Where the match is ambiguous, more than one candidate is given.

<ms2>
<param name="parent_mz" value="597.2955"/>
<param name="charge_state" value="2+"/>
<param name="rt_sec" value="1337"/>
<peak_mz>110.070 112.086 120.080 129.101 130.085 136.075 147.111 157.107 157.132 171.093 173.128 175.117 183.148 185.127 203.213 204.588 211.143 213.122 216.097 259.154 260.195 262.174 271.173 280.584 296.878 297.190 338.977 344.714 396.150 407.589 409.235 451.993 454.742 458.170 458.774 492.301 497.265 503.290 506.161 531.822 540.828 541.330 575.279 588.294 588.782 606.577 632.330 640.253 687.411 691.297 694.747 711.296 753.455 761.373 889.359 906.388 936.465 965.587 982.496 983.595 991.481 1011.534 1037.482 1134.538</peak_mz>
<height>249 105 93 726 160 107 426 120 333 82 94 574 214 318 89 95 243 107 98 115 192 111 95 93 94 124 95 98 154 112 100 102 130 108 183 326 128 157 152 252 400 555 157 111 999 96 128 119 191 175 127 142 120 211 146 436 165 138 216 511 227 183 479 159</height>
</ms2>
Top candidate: RFEEETNLR
Probability: 0.99
Alternative assignments: none close
Mods: none
Formula: C50H80N16O18
Calculated mass: 1192.5836 Da
Intensity explained: 29%
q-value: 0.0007
From protein: DUF58 domain-containing protein (Fjoh_1349, A5FK90)
Location: 73-81
Species: Flavobacterium johnsoniae
Stretches of unproven order: F2-E3, T6-N7
Ion assignments: 112.086 -> imm(R-NH3) | 120.080 -> imm(F) | 157.107 -> y1-H2O | 175.117 -> y1 | 271.173 -> y2-NH3 | 503.290 -> y4 | 588.294 -> p-H2O²⁺ | 588.782 -> p-NH3²⁺ | 632.330 -> y5 | 691.297 -> b5 | 761.373 -> y6 | 889.359 -> b7-NH3 | 906.388 -> b7 | 1037.482 -> y8

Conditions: This one is from Flavobacterium johnsoniae UW101. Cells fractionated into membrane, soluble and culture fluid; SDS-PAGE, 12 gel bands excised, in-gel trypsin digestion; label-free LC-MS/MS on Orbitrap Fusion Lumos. Recorded for this sample: strain: UW101; material: soluble fraction; extract: SDS-PAGE gel bands, trypsin digest. Proteins were digested with trypsin. The data come from Orbitrap Fusion Lumos.